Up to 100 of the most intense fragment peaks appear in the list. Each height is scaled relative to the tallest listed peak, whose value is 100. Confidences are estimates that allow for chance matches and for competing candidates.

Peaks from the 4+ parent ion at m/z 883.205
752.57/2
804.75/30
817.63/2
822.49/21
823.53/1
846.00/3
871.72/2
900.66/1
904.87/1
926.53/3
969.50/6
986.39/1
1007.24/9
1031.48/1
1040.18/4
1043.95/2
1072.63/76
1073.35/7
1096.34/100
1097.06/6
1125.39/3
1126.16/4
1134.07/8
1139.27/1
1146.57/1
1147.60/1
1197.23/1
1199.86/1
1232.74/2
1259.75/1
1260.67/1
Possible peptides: {"MIAPVLEELAADYEGKADILKLDVDENPSTAAK": "highly likely"}
Share of listed intensity explained: 40%
Backbone bonds with an ion: 3 of 32
Residues whose order the peaks leave open: A3-P4, V5-K33
Assigned peaks: 1096.34 [y31+++] | 1007.24 [y28+++ or b19-NH3++] | 1134.07 [y32+++] | 1040.18 [y29+++]

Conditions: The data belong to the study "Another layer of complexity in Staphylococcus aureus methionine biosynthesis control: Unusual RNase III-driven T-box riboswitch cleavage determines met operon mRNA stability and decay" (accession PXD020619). Biological source: Staphylococcus aureus subsp. aureus str. Newman. Digest: trypsin. Fragment m/z values are accurate only to about 0.5.